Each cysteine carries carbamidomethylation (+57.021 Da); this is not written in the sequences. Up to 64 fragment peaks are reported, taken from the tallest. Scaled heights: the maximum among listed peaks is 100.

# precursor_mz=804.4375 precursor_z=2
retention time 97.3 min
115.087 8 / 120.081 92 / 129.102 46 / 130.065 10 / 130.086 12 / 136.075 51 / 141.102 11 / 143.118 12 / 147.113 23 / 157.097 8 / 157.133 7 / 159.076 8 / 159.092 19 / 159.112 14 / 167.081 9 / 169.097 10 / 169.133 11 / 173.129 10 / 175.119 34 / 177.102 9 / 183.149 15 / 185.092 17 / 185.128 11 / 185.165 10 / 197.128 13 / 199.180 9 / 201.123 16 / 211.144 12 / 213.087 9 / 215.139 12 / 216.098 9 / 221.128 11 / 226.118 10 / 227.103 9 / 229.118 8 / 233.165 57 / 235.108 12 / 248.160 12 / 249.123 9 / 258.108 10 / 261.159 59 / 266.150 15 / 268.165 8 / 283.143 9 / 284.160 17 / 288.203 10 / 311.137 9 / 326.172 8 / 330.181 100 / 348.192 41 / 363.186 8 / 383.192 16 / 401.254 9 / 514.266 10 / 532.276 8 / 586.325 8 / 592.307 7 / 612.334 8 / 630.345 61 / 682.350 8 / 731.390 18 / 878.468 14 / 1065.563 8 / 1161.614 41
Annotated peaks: y1+ +K at 147.113, y2+ +T at 248.160, y3+ +D at 363.186, y6+ +PAV at 630.345, y7+ +T at 731.390, y8+ +F at 878.468, y11+ +PSV at 1161.614, b2+ +LF at 261.159, b3+ +S at 348.192, y1-H2O+ at 129.102, y1-NH3+ at 130.086, y6-H2O+ at 612.334, b3-H2O+ at 330.181, a2+ at 233.165, PA-CO internal at 141.102, PS-CO internal at 157.097, PS-H2O internal at 167.081, PA internal at 169.097, VP-CO internal at 169.133, PS internal at 185.092, VP internal at 197.128, FT-CO internal at 221.128, FS internal at 235.108, FT internal at 249.123, SVP-H2O internal at 266.150, PAV internal at 268.165, SVP internal at 284.160, PAVD internal at 383.192, PSVFT internal at 532.276, imm F at 120.081
ID: LFSVPSVFTPAVDTK [99%]
Molecular formula: C76H118N16O22
Calculated monoisotopic mass: 1606.8607 Da
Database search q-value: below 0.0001
Precursor neutral mass: 1606.860 Da
Residues whose order the peaks leave open: L1-F2, P5-V7, P10-V12

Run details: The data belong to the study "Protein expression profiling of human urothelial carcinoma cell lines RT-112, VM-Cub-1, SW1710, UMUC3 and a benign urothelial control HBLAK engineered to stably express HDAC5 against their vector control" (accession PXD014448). Sample species: Homo sapiens. Cells lysed in urea/thiourea/CHAPS buffer, proteins stacked in acrylamide gel, in-gel trypsin digestion; label-free LC-MS on Ultimate 3000 RSLC with 2 h gradient and Q Exactive Plus, data-dependent top10; MaxQuant LFQ. Enzyme: trypsin. The fragmentation method was HCD.